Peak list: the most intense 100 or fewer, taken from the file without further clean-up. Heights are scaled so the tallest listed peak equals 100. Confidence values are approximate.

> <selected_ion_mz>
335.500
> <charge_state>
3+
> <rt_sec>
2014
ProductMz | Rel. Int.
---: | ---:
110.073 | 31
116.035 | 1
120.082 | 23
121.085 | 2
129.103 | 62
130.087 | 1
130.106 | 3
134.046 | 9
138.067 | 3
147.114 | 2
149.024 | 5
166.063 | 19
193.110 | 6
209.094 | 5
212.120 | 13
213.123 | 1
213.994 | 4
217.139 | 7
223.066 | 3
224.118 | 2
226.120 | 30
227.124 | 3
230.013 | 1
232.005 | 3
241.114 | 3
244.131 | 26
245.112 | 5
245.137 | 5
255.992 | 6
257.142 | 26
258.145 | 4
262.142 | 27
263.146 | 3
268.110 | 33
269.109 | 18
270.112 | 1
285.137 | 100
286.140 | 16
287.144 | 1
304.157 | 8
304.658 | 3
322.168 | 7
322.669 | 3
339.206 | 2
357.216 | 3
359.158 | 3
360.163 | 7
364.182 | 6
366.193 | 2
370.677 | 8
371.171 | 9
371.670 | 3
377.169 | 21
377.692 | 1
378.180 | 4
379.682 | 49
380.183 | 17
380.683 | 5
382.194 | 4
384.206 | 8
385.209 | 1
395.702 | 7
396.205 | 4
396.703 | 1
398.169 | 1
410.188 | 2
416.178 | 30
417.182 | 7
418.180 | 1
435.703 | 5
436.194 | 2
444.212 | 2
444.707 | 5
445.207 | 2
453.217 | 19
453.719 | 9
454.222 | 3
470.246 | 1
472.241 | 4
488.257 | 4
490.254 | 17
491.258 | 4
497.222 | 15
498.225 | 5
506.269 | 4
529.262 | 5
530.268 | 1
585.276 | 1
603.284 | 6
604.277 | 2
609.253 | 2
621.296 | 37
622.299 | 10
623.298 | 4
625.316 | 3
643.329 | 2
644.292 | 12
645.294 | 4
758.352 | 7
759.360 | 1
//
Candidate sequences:
1. VFHMLDKD - 90%
Modified residues: none
Matched intensity: 49%
Bond coverage: 7 of 7
Protein's organism: Homo sapiens
Order not fixed by the main ion series: none
Fragment annotation: 110.073 imm(H) | 116.035 y1-H2O | 120.082 imm(F) | 121.085 imm(F) isotope | 134.046 y1 | 244.131 y2-H2O | 245.137 y2-H2O isotope | 262.142 y2 | 263.146 y2 isotope | 357.216 internal LDK | 359.158 y3-H2O | 360.163 internal MLD | 366.193 b3-H2O | 370.677 y6-H2O²⁺ | 371.171 y6-NH3²⁺ | 371.670 y6-NH3²⁺ isotope | 377.169 y3 | 379.682 y6²⁺ | 380.183 y6²⁺ isotope | 380.683 y6²⁺ 2nd isotope | 382.194 internal HML | 384.206 b3 | 385.209 b3 isotope | 416.178 internal FHM | 417.182 internal FHM isotope | 444.212 y7-H2O²⁺ | 444.707 y7-NH3²⁺ | 445.207 y7-NH3²⁺ isotope | 453.217 y7²⁺ | 453.719 y7²⁺ isotope | 454.222 y7²⁺ 2nd isotope | 472.241 y4-H2O | 488.257 internal MLDK | 490.254 y4 | 491.258 y4 isotope | 497.222 internal HMLD | 498.225 internal HMLD isotope | 529.262 internal FHML | 530.268 internal FHML isotope | 603.284 y5-H2O | 621.296 y5 | 622.299 y5 isotope | 623.298 y5 2nd isotope | 758.352 y6 | 759.360 y6 isotope

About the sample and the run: The sample comes from Homo sapiens. These are HCD spectra.